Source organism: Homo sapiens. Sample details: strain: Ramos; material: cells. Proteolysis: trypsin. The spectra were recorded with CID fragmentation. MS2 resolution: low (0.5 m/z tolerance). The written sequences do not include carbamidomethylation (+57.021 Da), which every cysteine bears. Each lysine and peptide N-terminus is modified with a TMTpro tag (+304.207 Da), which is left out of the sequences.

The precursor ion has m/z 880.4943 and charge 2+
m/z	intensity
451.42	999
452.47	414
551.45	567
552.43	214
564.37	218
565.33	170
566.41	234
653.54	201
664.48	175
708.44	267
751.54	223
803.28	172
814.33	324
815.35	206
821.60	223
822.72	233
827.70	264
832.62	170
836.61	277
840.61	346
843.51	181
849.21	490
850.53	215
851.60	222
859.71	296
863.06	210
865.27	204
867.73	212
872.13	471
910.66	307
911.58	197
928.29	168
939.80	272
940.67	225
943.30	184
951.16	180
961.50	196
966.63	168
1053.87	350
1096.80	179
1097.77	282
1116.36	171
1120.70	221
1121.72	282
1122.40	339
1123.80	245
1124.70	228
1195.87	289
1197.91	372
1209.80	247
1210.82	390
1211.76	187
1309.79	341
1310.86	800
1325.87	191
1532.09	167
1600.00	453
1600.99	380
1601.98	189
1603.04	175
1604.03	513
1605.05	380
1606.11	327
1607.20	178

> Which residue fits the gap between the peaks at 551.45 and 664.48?
Observed 113.03, residue mass 113.08, matched to leucine or isoleucine (L/I).

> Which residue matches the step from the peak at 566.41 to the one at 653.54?
The residue mass of serine (S) is 87.03, which matches the gap of 87.13.

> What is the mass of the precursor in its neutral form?
(m/z − 1.00728) × 2 = 1758.974 Da.

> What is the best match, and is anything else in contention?
1. MDLSVGSLSDK (firm, 98%)

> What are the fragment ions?
451.42 y1, 566.41 y2, 653.54 y3, 910.66 y6, 1096.80 y8, 1209.80 y9, 551.45 b2, 664.48 b3, 751.54 b4, 850.53 b5, 1309.79 b10, 836.61 y5-NH3, 832.62 b5-H2O, 452.47 y1 iso1, 552.43 b2 iso1, 911.58 y6 iso1